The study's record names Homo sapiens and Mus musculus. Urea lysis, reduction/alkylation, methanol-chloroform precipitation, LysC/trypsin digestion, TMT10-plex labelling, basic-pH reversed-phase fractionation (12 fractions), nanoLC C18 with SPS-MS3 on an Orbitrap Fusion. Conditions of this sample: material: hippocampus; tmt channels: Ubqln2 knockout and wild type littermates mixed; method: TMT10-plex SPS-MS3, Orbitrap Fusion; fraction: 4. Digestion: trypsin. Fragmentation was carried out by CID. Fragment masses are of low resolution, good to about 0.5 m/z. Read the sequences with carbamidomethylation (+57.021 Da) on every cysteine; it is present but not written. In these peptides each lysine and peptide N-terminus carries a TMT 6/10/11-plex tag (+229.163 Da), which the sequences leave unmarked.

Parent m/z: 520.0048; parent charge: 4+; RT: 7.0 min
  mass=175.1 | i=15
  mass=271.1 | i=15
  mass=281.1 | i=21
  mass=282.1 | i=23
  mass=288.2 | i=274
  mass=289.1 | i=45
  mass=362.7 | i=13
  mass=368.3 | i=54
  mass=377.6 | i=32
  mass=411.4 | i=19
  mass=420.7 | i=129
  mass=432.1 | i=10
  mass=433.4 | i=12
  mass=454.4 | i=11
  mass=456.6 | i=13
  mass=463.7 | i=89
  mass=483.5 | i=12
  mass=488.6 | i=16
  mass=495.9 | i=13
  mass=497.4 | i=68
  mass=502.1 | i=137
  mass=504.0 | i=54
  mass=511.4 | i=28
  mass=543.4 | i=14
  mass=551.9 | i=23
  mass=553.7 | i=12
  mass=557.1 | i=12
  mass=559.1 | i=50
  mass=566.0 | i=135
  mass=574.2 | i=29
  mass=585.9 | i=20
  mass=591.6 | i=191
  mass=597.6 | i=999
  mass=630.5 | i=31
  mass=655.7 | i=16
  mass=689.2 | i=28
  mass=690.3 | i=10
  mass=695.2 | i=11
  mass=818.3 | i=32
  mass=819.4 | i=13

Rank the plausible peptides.
1) RHEVNQHEEDGNDLR [confident]

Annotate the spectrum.
288.2: y2, 377.6: b7+++, 420.7: b8+++, 463.7: b9+++, 497.4: b6++, 502.1: b10+++, 566.0: b7++, 574.2: y5, 591.6: b13-H2O+++ or b13-NH3+++, 597.6: b13+++, 630.5: b8++, 689.2: y6, 690.3: y6 13C, 818.3: y7, 819.4: y7 13C

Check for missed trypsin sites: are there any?
1 found, after R1.

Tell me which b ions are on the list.
b6, b7, b8, b9, b10 and b13.

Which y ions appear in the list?
y2, y5, y6 and y7.